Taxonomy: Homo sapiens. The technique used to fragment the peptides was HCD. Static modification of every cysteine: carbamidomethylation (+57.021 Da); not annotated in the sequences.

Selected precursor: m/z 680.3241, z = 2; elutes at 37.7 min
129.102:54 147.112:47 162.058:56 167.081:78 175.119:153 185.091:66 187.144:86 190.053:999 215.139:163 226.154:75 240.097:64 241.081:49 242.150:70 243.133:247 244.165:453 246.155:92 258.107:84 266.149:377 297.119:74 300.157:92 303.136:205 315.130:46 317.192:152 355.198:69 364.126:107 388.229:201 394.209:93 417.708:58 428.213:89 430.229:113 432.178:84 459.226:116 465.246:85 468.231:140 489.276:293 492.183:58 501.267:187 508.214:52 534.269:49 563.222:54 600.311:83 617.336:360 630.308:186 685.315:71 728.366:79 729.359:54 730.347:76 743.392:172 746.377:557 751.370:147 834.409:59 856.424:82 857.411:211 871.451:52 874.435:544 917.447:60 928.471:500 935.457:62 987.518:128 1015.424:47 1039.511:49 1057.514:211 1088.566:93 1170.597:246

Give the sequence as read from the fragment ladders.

Charge 2+ and m/z 680.3241 put the neutral mass of the precursor at 1358.634 Da.

y ladder, read from the C-terminal end, beginning with water plus a proton (19.018):
y1 147.112: +128.094 = K
y2 244.165: +97.053 = P
y? 430.229: +186.064 = a gap, perhaps W, or A + D, or E + G
y? 501.267: +71.038 = A
y? 630.308: +129.041 = E
y? 743.392: +113.084 = L/I
y? 871.451: +128.059 = Q
y? 928.471: +57.020 = G
y? 1057.514: +129.043 = E
y? 1170.597: +113.083 = L/I
Subtracting the last y ion from MH+: 189.04 = M(+15.99) with the terminal +42.01

Reading from the N-terminal end, the b series starts at a proton (1.007):
b1 190.053: +189.046 = M(+15.99) with the terminal +42.01
b2 303.136: +113.083 = L/I
b3 432.178: +129.042 = E
b? 730.347: +298.169 = a gap that this step does not resolve

These steps get as far as (+42.01)-M(+15.99)LEGQLEA(186.064 Da)PK, leaving the gaps open. Read L as L or I.

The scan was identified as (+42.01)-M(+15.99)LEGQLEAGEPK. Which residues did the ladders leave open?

GE accounts for the 186.064 gap (calc. 186.064).
The whole peptide comes to 1358.639 Da, against 1358.634 measured.

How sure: confident
Fragment annotation: 190.053 (b1), 928.471 (y9), 244.165 (y2), 1170.597 (y11), 1057.514 (y10), 303.136 (b2), 501.267 (y5), 630.308 (y6), 743.392 (y7), 430.229 (y4), 300.157 (int(LEG)), 428.213 (int(LEGQ)), 432.178 (b3), 258.107 (int(EAG)), 730.347 (b6), 226.154 (y2-H2O), 297.119 (int(EGQ-H2O)), 355.198 (y3-H2O), 240.097 (int(EAG-H2O)), 162.058 (a1), 129.102 (y1-H2O), 871.451 (y8), 1039.511 (y10-H2O), 147.112 (y1), 315.130 (int(EGQ))